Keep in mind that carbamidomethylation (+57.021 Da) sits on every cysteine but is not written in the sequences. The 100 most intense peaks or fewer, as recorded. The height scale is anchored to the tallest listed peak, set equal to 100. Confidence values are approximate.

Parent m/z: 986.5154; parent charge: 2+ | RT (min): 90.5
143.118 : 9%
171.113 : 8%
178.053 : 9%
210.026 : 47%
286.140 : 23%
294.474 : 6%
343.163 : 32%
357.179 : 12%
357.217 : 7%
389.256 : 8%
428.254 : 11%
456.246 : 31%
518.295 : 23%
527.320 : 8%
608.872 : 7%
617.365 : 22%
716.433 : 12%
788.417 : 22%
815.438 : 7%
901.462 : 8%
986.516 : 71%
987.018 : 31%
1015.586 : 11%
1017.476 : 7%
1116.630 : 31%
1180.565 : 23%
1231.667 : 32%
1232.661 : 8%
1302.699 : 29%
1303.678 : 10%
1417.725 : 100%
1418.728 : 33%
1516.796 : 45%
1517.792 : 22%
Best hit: AVGDLVDADTGEIVVEGGKK
Match probability: 99%
Modified residues: none | Elemental formula: C84H142N22O32 | Mass error: +0.1 ppm | Backbone bonds with an ion: 12 of 19 | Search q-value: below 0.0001 | Order taken from the database: A1-V2, G3-D4, G11-I13, G17-K20
What each peak is:
ion	m/z
a2	143.118
b2	171.113
internal GDL	286.140
b4	343.163
y4	389.256
a5	428.254
b5	456.246
y5	518.295
y6	617.365
y7	716.433
y16++	815.438
y18++	901.462
prec++	986.516
prec++ M+1	987.018
y10	1015.586
y11	1116.630
y12	1231.667
y12 M+1	1232.661
y13	1302.699
y14	1417.725
y14 M+1	1418.728
y15	1516.796
y15 M+1	1517.792

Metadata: The protein sample was treated with trypsin for digestion. Recorded on Q Exactive.